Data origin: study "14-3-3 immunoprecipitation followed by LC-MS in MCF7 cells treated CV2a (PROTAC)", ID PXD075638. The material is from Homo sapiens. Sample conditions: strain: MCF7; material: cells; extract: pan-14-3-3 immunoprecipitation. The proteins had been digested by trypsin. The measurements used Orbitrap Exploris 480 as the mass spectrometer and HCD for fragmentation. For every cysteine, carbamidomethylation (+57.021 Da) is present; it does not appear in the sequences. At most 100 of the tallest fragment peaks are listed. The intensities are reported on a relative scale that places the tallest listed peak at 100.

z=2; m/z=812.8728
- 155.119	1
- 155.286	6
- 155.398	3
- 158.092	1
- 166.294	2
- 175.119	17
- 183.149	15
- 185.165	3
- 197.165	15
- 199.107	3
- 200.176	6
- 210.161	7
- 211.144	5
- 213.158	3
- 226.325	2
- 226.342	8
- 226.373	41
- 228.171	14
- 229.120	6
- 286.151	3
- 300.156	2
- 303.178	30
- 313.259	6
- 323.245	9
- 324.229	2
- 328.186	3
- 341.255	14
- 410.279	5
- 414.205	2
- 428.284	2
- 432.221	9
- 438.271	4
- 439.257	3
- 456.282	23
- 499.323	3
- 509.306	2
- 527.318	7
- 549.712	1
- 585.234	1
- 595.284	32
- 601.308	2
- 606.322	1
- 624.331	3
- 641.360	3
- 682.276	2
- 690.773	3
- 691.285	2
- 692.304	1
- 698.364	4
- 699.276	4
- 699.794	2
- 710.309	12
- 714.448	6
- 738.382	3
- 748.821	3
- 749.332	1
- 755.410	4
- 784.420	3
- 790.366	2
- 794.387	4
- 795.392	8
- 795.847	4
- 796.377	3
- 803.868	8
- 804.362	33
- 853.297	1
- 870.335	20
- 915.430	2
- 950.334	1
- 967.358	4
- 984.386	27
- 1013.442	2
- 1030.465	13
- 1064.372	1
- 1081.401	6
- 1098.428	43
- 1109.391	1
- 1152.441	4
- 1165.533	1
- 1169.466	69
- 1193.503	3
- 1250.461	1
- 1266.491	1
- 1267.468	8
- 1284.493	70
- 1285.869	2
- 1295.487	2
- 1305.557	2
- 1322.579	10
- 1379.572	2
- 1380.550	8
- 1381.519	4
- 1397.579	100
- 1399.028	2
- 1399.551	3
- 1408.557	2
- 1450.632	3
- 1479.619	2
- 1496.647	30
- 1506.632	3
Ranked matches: {"KVLDANNCDYEQR": "secure"}
Modified residues: only the fixed ones
Elemental formula: C66H105N21O25S
Error: -0.0 ppm
Explained intensity: 80%
Bonds covered: 12 of 12
Protein: MAP/microtubule affinity-regulating kinase 3 (MARK3, P27448)
Protein's organism: Homo sapiens
Measured neutral mass: 1623.731 Da
Residues whose order the peaks leave open: none
Peak assignments: 158.092 y1-NH3; 175.119 y1; 185.165 internal VL-CO; 200.176 a2; 210.161 b2-H2O; 211.144 b2-NH3; 213.158 internal VL; 228.171 b2; 229.120 internal LD; 286.151 y2-NH3; 300.156 internal LDA; 303.178 y2; 313.259 a3; 323.245 b3-H2O; 324.229 b3-NH3; 328.186 internal VLD; 341.255 b3; 432.221 y3; 438.271 b4-H2O; 439.257 b4-NH3; 456.282 b4; 499.323 a5; 509.306 b5-H2O; 527.318 b5; 549.712 y8++; 585.234 y9++; 595.284 y4; 624.331 b6-NH3; 641.360 b6; 690.773 y11-NH3++; 692.304 y5-H2O; 710.309 y5; 738.382 b7-NH3; 748.821 y12++; 755.410 b7; 803.868 precursor-H2O++; 804.362 precursor-NH3++; 870.335 y6; 915.430 b8; 967.358 y7-NH3; 984.386 y7; 1013.442 b9-NH3; 1030.465 b9; 1081.401 y8-NH3; 1098.428 y8; 1152.441 y9-NH3; 1169.466 y9; 1266.491 y10-H2O; 1267.468 y10-NH3; 1284.493 y10; 1322.579 b11; 1379.572 y11-H2O; 1380.550 y11-NH3; 1397.579 y11; 1450.632 b12; 1479.619 y12-NH3; 1496.647 y12